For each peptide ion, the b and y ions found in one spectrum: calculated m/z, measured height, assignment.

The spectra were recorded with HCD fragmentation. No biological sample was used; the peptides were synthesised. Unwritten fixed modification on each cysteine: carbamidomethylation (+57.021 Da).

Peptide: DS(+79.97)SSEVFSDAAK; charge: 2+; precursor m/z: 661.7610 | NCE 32
- (147.11,12) (y1)
- (218.15,11) (y2)
- (283.03,4) (b2)
- (289.19,16) (y3)
- (404.21,9) (y4)
- (477.23,1) (y9 2+)
- (491.25,39) (y5)
- (586.14,1) (b5)
- (638.31,100) (y6)
- (737.38,62) (y7)
- (866.43,35) (y8)
- (953.46,42) (y9)
- (1040.49,6) (y10)

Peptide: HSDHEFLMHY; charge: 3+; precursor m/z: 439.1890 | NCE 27
- (182.08,98) (y1)
- (225.10,100) (b2)
- (239.10,71) (b4 2+)
- (282.14,6) (y4 2+)
- (303.62,85) (b5 2+)
- (319.14,86) (y2)
- (340.13,29) (b3)
- (355.67,3) (y5 2+)
- (377.15,83) (b6 2+)
- (420.19,14) (y6 2+)
- (433.69,98) (b7 2+)
- (450.18,47) (y3)
- (477.18,68) (b4)
- (488.72,12) (y7 2+)
- (499.21,20) (b8 2+)
- (546.23,6) (y8 2+)
- (563.26,41) (y4)
- (567.74,12) (b9 2+)
- (589.75,27) (y9 2+)
- (606.23,29) (b5)
- (710.33,53) (y5)
- (753.30,20) (b6)
- (839.38,20) (y6)
- (866.38,32) (b7)
- (997.42,26) (b8)

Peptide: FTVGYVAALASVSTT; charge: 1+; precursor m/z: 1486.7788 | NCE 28
- (405.21,6) (b4)
- (494.25,3) (y5)
- (565.28,4) (y6)
- (568.28,21) (b5)
- (667.34,31) (b6)
- (678.37,11) (y7)
- (738.38,44) (b7)
- (749.40,10) (y8)
- (809.42,72) (b8)
- (820.44,9) (y9)
- (919.51,3) (y10)
- (922.50,100) (b9)
- (993.54,82) (b10)
- (1080.57,30) (b11)
- (1179.64,7) (b12)
- (1266.67,10) (b13)
- (1367.72,3) (b14)

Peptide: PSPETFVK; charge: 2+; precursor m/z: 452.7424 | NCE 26
- (147.11,7) (y1)
- (185.09,39) (b2)
- (246.18,2) (y2)
- (360.70,40) (y6 2+)
- (393.25,3) (y3)
- (404.22,3) (y7 2+)
- (411.19,1) (b4)
- (494.30,9) (y4)
- (512.24,1) (b5)
- (623.34,5) (y5)
- (659.30,3) (b6)
- (720.39,100) (y6)
- (758.37,1) (b7)
- (807.42,34) (y7)

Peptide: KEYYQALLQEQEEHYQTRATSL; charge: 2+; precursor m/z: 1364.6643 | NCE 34
- (110.07,20) (imm. H)
- (219.13,6) (y2)
- (258.14,73) (b2)
- (421.21,100) (b3)
- (547.32,40) (y5)
- (584.27,46) (b4)
- (648.37,63) (y6)
- (712.33,35) (b5)
- (776.43,61) (y7)
- (783.37,53) (b6)
- (896.45,43) (b7)
- (939.49,81) (y8)
- (1009.54,25) (b8)
- (1076.55,85) (y9)
- (1205.59,32) (y10)
- (1334.63,11) (y11)

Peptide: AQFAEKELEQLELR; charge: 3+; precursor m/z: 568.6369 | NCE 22
- (175.12,2) (y1)
- (200.10,33) (b2)
- (288.20,3) (y2)
- (329.70,1) (y5 2+)
- (347.17,5) (b3)
- (417.25,5) (y3)
- (459.24,1) (b8 2+)
- (523.76,2) (b9 2+)
- (530.33,6) (y4)
- (547.25,1) (b5)
- (579.33,4) (y9 2+)
- (587.79,3) (b10 2+)
- (643.85,6) (y10 2+)
- (658.39,7) (y5)
- (679.37,23) (y11 2+)
- (708.85,1) (b12 2+)
- (752.90,100) (y12 2+)
- (787.43,4) (y6)
- (804.39,2) (b7)
- (917.47,1) (b8)
- (1029.56,1) (y8)
- (1046.52,1) (b9)

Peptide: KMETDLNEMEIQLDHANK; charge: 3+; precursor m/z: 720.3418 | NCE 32
- (147.11,18) (y1)
- (235.13,5) (y4 2+)
- (260.14,10) (b2)
- (261.16,26) (y2)
- (292.64,2) (y5 2+)
- (332.19,29) (y3)
- (349.19,4) (y6 2+)
- (359.68,1) (b6 2+)
- (389.19,16) (b3)
- (413.21,9) (y7 2+)
- (416.70,5) (b7 2+)
- (469.25,71) (y4)
- (469.76,17) (y8 2+)
- (481.22,29) (b8 2+)
- (490.23,6) (b4)
- (534.28,3) (y9 2+)
- (546.74,2) (b9 2+)
- (584.28,55) (y5)
- (599.80,5) (y10 2+)
- (605.26,42) (b5)
- (611.26,7) (b10 2+)
- (664.32,1) (y11 2+)
- (697.36,81) (y6)
- (718.34,45) (b6)
- (721.34,4) (y12 2+)
- (777.88,2) (y13 2+)
- (825.42,68) (y7)
- (832.39,50) (b7)
- (835.40,3) (y14 2+)
- (885.92,5) (y15 2+)
- (914.42,4) (b15 2+)
- (938.51,64) (y8)
- (949.93,2) (b16 2+)
- (950.44,7) (y16 2+)
- (961.43,100) (b8)
- (1006.96,4) (b17 2+)
- (1015.96,5) (y17 2+)
- (1067.55,48) (y9)
- (1092.47,26) (b9)
- (1198.59,24) (y10)
- (1221.51,51) (b10)
- (1327.63,8) (y11)
- (1334.60,10) (b11)
- (1441.67,6) (y12)
- (1462.66,3) (b12)
- (1690.77,3) (b14)

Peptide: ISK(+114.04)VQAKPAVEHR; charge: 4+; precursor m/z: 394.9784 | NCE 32
- (156.59,3) (y2 2+)
- (175.12,16) (y1)
- (201.12,3) (b2)
- (312.18,26) (y2)
- (354.69,36) (y6 2+)
- (418.74,6) (y7 2+)
- (441.22,17) (y3)
- (443.26,3) (b3)
- (454.26,2) (y8 2+)
- (488.61,2) (y12 3+)
- (518.29,9) (y9 2+)
- (540.29,17) (y4)
- (567.82,25) (y10 2+)
- (611.33,21) (y5)
- (708.38,100) (y6)
- (836.47,6) (y7)
- (907.51,10) (y8)

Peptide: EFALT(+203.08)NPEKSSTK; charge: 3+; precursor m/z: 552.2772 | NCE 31
- (147.11,16) (y1)
- (248.16,4) (y2)
- (277.12,23) (b2)
- (348.16,13) (b3)
- (388.71,12) (y7 2+)
- (422.22,12) (y4)
- (445.73,13) (y8 2+)
- (550.32,14) (y5)
- (597.80,51) (y9 2+)
- (654.34,25) (y10 2+)
- (689.86,29) (y11 2+)
- (776.41,100) (y7)
- (890.46,45) (y8)

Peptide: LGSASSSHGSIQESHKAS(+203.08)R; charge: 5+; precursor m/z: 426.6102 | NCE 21
- (171.11,22) (b2)
- (258.14,2) (b3)
- (296.82,1) (y6 3+)
- (401.21,4) (y5 2+)
- (436.20,4) (b10 2+)
- (444.73,5) (y6 2+)
- (468.24,4) (y11 3+)
- (509.25,16) (y7 2+)
- (542.93,4) (y13 3+)
- (571.94,13) (y14 3+)
- (573.28,4) (y8 2+)
- (600.95,100) (y15 3+)
- (624.63,87) (y16 3+)
- (701.85,4) (y11 2+)
- (871.39,2) (b10)

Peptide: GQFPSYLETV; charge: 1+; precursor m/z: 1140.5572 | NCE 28
- (186.09,14) (b2)
- (219.13,2) (y2)
- (333.16,14) (b3)
- (430.21,4) (b4)
- (517.24,3) (b5)
- (624.32,6) (y5)
- (680.30,26) (b6)
- (793.39,38) (b7)
- (808.41,100) (y7)
- (922.43,29) (b8)
- (955.48,43) (y8)
- (1023.48,13) (b9)

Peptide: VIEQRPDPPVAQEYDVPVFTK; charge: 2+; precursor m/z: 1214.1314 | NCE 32
- (147.11,1) (y1)
- (248.16,5) (y2)
- (395.23,14) (y3)
- (591.35,44) (y5)
- (626.36,7) (b5)
- (690.42,13) (y6)
- (730.38,3) (b13 2+)
- (805.45,2) (y7)
- (838.44,100) (b7)
- (869.43,4) (b15 2+)
- (918.96,3) (b16 2+)
- (968.51,2) (y8)
- (1043.53,2) (y18 2+)
- (1108.06,1) (y19 2+)
- (1131.62,5) (b10)
- (1202.65,6) (b11)
- (1330.71,2) (b12)
- (1459.75,2) (b13)
- (1589.82,20) (y14)
- (1737.84,9) (b15)

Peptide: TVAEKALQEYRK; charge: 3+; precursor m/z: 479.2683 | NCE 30
- (201.12,15) (b2)
- (454.25,3) (y7 2+)
- (466.28,5) (y3)
- (518.30,14) (y8 2+)
- (582.82,9) (y9 2+)
- (595.32,6) (y4)
- (600.34,1) (b6)
- (618.34,100) (y10 2+)
- (667.88,7) (y11 2+)
- (723.38,7) (y5)
- (836.46,7) (y6)
- (907.50,9) (y7)
- (1035.59,1) (y8)